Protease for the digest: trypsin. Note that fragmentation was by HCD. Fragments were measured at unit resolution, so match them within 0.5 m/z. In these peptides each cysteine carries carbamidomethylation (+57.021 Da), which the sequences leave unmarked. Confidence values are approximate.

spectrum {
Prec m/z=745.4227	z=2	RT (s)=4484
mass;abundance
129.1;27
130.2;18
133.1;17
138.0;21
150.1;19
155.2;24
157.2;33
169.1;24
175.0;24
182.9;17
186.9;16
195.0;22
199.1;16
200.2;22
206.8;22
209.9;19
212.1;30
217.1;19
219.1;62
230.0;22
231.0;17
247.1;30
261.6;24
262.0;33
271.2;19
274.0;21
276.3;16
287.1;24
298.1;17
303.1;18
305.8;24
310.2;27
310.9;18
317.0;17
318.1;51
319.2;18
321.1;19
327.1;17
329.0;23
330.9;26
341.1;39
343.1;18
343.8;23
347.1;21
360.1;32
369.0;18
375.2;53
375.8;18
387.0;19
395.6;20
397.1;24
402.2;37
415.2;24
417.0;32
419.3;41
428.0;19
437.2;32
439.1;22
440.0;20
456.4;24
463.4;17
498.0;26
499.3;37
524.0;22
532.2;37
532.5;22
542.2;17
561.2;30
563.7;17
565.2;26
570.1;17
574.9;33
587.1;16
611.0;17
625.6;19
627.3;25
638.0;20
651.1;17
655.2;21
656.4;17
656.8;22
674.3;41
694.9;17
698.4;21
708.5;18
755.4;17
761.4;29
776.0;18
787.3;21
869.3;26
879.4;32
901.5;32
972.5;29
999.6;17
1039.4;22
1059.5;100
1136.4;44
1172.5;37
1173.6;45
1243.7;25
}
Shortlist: {"VFALSANLIAIDSR": "98%"}
Modified residues: none
Calculated monoisotopic mass: 1488.8300 Da
Intensity explained: 22%
Backbone bonds with an ion: 9 of 13
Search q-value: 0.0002
Order not shown by the fragments: V1-F2, I9-D12
Peaks accounted for: y1 (175.0), a2 (219.1), b2 (247.1), y2 (262.0), b3 (318.1), y3-NH3 (360.1), y5 or a6 (561.2), y6 (674.3), y7 (787.3), y8 (901.5), y9 (972.5), y10 (1059.5), y11 (1172.5), y12 (1243.7)